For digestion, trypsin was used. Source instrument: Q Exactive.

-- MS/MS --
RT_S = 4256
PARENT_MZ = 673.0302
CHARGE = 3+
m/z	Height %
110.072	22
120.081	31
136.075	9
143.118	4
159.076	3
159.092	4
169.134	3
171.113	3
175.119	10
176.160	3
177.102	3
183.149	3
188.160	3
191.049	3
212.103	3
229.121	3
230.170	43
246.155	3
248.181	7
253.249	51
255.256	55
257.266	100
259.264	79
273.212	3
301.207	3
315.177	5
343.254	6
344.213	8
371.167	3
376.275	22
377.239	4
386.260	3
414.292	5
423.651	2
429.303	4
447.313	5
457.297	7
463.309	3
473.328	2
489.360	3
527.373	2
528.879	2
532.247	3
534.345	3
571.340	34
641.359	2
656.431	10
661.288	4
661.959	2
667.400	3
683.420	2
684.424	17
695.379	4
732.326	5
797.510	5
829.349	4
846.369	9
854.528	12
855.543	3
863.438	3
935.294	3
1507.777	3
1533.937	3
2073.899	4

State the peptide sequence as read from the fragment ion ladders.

Precursor neutral mass is 2016.069 Da (m/z 673.0302, charge state 3+).

Starting from water plus a proton (19.018), the y series reads from the C-terminus:
y1 175.119: +156.101 = R
y 532.247: +357.128 = a gap, not read here
y 661.288: +129.041 = E
y 732.326: +71.038 = A
y 846.369: +114.043 = N
Delta (MH+ - last y): 1170.71 = a gap, not read here

b ladder (N-terminus first), start = proton (1.007):
b1 344.213: +343.206 = N with the terminal +229.16
b2 457.297: +113.084 = L/I
b3 571.340: +114.043 = N
b4 684.424: +113.084 = L/I
b5 797.510: +113.086 = L/I
b6 854.528: +57.018 = G

Between the cleavages of b 854.528 and y 846.369, by the precursor mass: 317.19 = a gap, not read here

Sequence with mass gaps: (+229.16)-NLNLLG(317.19 Da)NAE(357.128 Da)R. Any L could be I.

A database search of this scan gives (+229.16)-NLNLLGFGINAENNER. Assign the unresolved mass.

317.19 = FGI (calculated 317.174)
357.128 = NNE (calculated 357.128)
Whole peptide: calculated 2016.059 Da, measured 2016.069.

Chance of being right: 0.99
Fragment assignments: F immonium (120.081), y(1) (175.119), cleaved tag (230.170), b(1) (344.213), a(2) (429.303), b(2) (457.297), y(4) (532.247), b(3) (571.340), a(4) (656.431), y(5) (661.288), b(4)-17 (667.400), b(4) (684.424), y(6) (732.326), b(5) (797.510), y(7)-17 (829.349), y(7) (846.369), b(6) (854.528)